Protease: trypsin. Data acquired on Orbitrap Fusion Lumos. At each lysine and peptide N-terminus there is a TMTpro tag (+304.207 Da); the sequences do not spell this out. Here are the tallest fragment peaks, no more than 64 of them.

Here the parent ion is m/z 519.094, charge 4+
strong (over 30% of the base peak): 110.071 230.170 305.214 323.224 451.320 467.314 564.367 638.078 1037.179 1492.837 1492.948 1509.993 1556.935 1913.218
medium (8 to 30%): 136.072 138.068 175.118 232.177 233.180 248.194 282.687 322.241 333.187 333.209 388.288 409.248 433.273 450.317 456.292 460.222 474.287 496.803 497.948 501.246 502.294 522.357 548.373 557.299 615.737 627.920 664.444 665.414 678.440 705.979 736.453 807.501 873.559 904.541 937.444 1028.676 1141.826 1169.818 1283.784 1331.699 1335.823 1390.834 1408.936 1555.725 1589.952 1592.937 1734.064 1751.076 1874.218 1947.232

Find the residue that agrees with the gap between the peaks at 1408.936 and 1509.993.
A difference of 101.057 is observed; it matches threonine (T), residue mass 101.048.

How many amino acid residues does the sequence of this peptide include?
A total of 8 residues.

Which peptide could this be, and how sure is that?
- KKPAATP[Oxidation]K, fairly confident

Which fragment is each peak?
282.687 is y2++, 305.214 is tag ion, 333.209 is y3++, 451.320 is y1, 564.367 is y2, 665.414 is y3, 736.453 is y4, 904.541 is y6, 1037.179 is precursor++, 1141.826 is a2, 1169.818 is b2, 1408.936 is b5, 1509.993 is b6